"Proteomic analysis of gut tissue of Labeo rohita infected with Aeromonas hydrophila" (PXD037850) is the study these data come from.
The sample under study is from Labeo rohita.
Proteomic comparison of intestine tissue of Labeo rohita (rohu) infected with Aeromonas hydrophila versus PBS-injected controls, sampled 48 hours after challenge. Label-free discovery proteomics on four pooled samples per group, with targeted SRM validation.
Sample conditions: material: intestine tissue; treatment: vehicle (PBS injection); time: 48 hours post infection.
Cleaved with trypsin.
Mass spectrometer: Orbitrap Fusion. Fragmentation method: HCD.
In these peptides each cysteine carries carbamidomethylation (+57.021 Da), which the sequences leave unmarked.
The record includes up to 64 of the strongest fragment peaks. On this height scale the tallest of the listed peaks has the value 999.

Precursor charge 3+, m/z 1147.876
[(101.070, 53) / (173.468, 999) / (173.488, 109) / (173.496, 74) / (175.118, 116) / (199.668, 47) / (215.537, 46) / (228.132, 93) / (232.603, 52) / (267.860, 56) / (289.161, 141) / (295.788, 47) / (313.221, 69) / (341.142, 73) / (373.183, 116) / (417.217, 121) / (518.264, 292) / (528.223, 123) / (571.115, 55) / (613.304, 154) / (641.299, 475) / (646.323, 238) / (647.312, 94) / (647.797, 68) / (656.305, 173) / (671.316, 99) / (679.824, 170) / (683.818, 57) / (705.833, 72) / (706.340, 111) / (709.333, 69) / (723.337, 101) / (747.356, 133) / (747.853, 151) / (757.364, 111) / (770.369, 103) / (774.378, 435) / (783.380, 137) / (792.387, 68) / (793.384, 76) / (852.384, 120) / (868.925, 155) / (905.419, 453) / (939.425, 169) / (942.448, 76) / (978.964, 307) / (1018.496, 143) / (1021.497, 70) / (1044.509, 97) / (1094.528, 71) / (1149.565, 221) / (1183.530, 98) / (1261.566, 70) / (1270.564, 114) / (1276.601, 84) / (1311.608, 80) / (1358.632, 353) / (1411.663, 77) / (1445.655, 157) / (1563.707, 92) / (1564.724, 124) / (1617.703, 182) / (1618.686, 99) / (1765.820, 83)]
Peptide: FGGEHIPNSPFQVTALEGDSPDQLMQQTQNR, very strong
Modifications: none | Formula: C147H225N43O51S | Theoretical neutral mass: 3440.6055 Da | Bonds covered: 19 of 30 | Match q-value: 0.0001 | From protein: Filamin-A (H4Q32_015835, A0ABQ8LGI7) | Species: Labeo rohita | Observed mass: 3440.606 Da
Peak assignments:
[(101.070, 53) [Imm-Q] / (173.468, 999) [?] / (173.488, 109) [?] / (173.496, 74) [?] / (175.118, 116) [y1] / (199.668, 47) [?] / (215.537, 46) [?] / (228.132, 93) [QV internal] / (232.603, 52) [?] / (267.860, 56) [?] / (289.161, 141) [y2] / (295.788, 47) [?] / (313.221, 69) [?] / (341.142, 73) [PDQ internal] / (373.183, 116) [PFQ internal] / (417.217, 121) [y3] / (518.264, 292) [y4] / (528.223, 123) [b5] / (571.115, 55) [?] / (613.304, 154) [a6] / (641.299, 475) [b6] / (646.323, 238) [y5] / (647.312, 94) [?] / (647.797, 68) [b12-NH3 2+] / (656.305, 173) [b12 2+] / (671.316, 99) [y11-NH3 2+] / (679.824, 170) [y11 2+] / (683.818, 57) [?] / (705.833, 72) [b13 2+] / (706.340, 111) [b13 2+ isotope] / (709.333, 69) [?] / (723.337, 101) [y12 2+] / (747.356, 133) [b14-H2O 2+] / (747.853, 151) [b14-NH3 2+] / (757.364, 111) [y6-NH3] / (770.369, 103) [?] / (774.378, 435) [y6] / (783.380, 137) [?] / (792.387, 68) [?] / (793.384, 76) [?] / (852.384, 120) [b8] / (868.925, 155) [?] / (905.419, 453) [y7] / (939.425, 169) [b9] / (942.448, 76) [?] / (978.964, 307) [?] / (1018.496, 143) [y8] / (1021.497, 70) [?] / (1044.509, 97) [?] / (1094.528, 71) [?] / (1149.565, 221) [?] / (1183.530, 98) [b11] / (1261.566, 70) [y10] / (1270.564, 114) [?] / (1276.601, 84) [?] / (1311.608, 80) [b12] / (1358.632, 353) [y11] / (1411.663, 77) [?] / (1445.655, 157) [y12] / (1563.707, 92) [?] / (1564.724, 124) [b15-H2O] / (1617.703, 182) [y14] / (1618.686, 99) [?] / (1765.820, 83) [?]]